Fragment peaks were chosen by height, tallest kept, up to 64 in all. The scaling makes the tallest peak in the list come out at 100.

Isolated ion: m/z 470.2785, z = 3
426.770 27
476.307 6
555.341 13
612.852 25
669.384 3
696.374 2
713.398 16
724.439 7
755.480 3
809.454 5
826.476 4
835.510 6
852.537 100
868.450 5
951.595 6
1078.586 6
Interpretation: ALDSAVPLREPLK (prob. 99%)
Elemental formula: C63H109N17O19 | Theoretical neutral mass: 1407.8086 Da | Precursor neutral mass: 1407.814 Da | Residues whose order the peaks leave open: S4-A5, L8-K13
Ions assigned:
y6: 755.480
y7: 852.537
y7(2+): 426.770
y8: 951.595
y8(2+): 476.307
y10(2+): 555.341
y11(2+): 612.852
y12(2+): 669.384
y7-17: 835.510

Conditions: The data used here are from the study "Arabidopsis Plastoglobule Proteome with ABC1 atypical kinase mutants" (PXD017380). Sample source (organism): Arabidopsis thaliana. Sample details: strain: Col-0; time: 2.5 weeks growth; medium: soil, 16 hour photoperiod. Digested with trypsin. Mass spectrometer used: Q Exactive.